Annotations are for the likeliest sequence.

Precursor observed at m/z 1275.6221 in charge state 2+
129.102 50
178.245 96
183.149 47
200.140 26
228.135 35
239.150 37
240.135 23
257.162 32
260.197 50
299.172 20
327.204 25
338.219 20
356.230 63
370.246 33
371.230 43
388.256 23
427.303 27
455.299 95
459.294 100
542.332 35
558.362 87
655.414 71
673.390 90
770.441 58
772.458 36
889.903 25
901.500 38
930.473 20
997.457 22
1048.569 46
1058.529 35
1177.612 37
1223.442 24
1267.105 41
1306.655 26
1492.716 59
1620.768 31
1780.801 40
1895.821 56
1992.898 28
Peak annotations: y2 +LK = 260.197, y3 +Q = 388.256, y4 +A = 459.294, y5 +V = 558.362, y6 +D = 673.390, y7 +V = 772.458, y8 +E = 901.500, y9 +F = 1048.569, y10 +E = 1177.612, y11 +E = 1306.655, y13 +GE = 1492.716, y15 +GA = 1620.768, y16 +C[Carbamidomethyl] = 1780.801, y17 +D = 1895.821, b2 +KQ = 257.162, b3 +V = 356.230, b4 +V = 455.299, b5 +S = 542.332, b6 +I = 655.414, b7 +D = 770.441, b8 +C[Carbamidomethyl] = 930.473, b10 +GA = 1058.529, b16^2 = 889.903, b18 +VD = 1992.898, y1-H2O = 129.102, y3-H2O = 370.246, y3-NH3 = 371.230, b2-H2O = 239.150, b2-NH3 = 240.135, b3-H2O = 338.219, a4 = 427.303, p-NH3^2 = 1267.105, internal-QV-CO = 200.140, internal-QV = 228.135, internal-VAQ = 299.172, internal-QVV = 327.204
Interpretation: KQVVSIDC[Carbamidomethyl]GAGEEEFEVDVAQLK (0.99)
Elemental formula: C109H176N28O40S
Monoisotopic mass: 2549.2319 Da
Mass error: -0.9 ppm
Intensity explained: 89%
Bond coverage: 18 of 22
Neutral mass: 2549.230 Da
Order taken from the database: K1-Q2, G9-A10, G11-E12, L22-K23

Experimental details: The sample derives from Prevotella intermedia ATCC 25611 = DSM 20706. Sample conditions: strain: ATCC 25611. Enzyme: trypsin. Spectrometer: Orbitrap Fusion Lumos.